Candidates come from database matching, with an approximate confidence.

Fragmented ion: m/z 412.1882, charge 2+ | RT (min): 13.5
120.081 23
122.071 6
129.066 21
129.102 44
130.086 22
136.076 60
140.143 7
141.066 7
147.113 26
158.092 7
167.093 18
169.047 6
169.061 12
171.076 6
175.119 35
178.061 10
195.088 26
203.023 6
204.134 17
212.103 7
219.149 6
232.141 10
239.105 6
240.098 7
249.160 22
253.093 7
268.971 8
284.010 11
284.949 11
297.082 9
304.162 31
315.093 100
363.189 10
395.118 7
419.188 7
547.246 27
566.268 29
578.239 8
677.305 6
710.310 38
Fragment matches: y1 +R = 175.119; y2 +G = 232.141; y5 +GSW[Trp->Kynurenin] = 566.268; y1-NH3 = 158.092; y6-NH3 = 677.305; b2-H2O = 240.098
Proposed peptide: EQGSW[Trp->Kynurenin]GR
Reliability: 40%
Neutral mass: 822.362 Da

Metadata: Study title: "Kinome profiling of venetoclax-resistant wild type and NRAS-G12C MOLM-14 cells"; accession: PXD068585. Species of origin: Homo sapiens. Sample conditions: strain: MOLM-14; material: cells; genotype: NRAS G12C; extract: multiplexed kinase inhibitor bead enrichment. Protein cleavage by trypsin. Acquisition: HCD on Q Exactive HF.